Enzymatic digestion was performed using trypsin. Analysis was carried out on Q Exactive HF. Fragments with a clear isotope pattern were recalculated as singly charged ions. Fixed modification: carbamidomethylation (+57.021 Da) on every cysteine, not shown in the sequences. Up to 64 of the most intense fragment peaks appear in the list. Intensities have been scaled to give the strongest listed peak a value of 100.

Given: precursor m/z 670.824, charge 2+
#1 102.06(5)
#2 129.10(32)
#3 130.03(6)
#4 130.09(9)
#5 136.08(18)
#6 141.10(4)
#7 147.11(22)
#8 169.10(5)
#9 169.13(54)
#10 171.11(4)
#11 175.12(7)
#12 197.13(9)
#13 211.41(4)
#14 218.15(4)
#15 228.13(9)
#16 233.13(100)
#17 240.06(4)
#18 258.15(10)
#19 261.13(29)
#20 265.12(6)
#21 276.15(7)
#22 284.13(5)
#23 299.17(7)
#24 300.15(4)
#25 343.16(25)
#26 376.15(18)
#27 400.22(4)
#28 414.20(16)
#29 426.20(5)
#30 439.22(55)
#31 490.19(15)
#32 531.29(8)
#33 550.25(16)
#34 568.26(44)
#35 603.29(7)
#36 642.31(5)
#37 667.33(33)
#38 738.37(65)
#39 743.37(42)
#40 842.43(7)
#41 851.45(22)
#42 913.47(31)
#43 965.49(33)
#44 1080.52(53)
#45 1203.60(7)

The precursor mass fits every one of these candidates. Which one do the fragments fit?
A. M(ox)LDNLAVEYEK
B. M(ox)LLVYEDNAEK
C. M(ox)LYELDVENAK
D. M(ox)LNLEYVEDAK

Pick A, M(ox)LDNLAVEYEK. Matched b and y fragment ions: 13 for A, 4 for B, 4 for C and 4 for D.

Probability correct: 99%
Ion assignments:
102.06  immonium E
129.10  y(1)-H2O
130.09  y(1)-NH3
136.08  immonium Y
147.11  y(1)
171.11  internal-AV
197.13  b(2)-CH4SO
228.13  internal-NL
233.13  a(2)
258.15  y(2)-H2O
261.13  b(2)
276.15  y(2)
299.17  internal-NLA
300.15  internal-AVE
343.16  internal-LDN
376.15  b(3)
414.20  internal-DNLA
426.20  b(4)-CH4SO
439.22  y(3)
490.19  b(4)
550.25  y(4)-H2O
568.26  y(4)
603.29  b(5)
667.33  y(5)
738.37  y(6)
851.45  y(7)
965.49  y(8)
1080.52  y(9)